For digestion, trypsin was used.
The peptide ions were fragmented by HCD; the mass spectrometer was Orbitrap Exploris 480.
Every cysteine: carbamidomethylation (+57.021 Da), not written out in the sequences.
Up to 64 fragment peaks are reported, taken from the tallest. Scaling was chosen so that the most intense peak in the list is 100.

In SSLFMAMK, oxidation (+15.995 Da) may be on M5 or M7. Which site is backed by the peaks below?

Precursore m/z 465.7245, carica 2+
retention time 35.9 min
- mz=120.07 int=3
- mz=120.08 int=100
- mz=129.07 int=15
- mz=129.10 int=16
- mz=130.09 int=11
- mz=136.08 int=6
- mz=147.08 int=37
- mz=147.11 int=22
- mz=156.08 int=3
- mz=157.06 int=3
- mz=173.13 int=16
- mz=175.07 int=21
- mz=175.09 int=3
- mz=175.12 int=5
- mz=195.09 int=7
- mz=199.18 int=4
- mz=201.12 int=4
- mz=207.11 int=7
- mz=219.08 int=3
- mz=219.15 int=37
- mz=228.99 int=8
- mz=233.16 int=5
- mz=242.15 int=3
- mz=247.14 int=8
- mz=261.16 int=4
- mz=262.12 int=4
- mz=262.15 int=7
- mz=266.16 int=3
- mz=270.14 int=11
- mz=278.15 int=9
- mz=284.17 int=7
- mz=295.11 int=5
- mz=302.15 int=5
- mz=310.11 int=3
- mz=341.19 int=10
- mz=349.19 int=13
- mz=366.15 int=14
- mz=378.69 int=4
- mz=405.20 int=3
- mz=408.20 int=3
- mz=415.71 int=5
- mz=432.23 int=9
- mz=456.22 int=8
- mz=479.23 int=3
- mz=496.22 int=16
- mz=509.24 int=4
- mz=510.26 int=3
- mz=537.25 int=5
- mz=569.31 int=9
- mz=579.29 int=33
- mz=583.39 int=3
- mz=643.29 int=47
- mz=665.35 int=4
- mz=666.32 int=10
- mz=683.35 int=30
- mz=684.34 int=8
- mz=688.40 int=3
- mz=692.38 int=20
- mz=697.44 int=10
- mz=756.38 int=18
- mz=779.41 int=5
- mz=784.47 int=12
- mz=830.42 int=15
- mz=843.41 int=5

With the modification on M5 there is a fit to y2 at 278.15 and y3 at 349.19; with it on M7 there is not. The modification is assigned to M5: SSLFM[Oxidation]AMK.

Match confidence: 99%
Peak assignments: Imm-F (120.08) | y1-H2O (129.10) | y1-NH3 (130.09) | a2 (147.08) | y1 (147.11) | b2-H2O (157.06) | SL-CO internal (173.13) | b2 (175.07) | SL internal (201.12) | M[Oxidation]A internal (219.08) | LF-CO internal (233.16) | LF internal (261.16) | b3-H2O (270.14) | y2 (278.15) | FM[Oxidation] internal (295.11) | y3 (349.19) | FM[Oxidation]A internal (366.15) | y6++ (378.69) | LFM[Oxidation] internal (408.20) | y4-CH4SO (432.23) | LFM[Oxidation]A internal (479.23) | y4 (496.22) | y5-CH4SO (579.29) | y5 (643.29) | y6-CH4SO (692.38) | y6 (756.38) | y7-CH4SO (779.41) | y7 (843.41)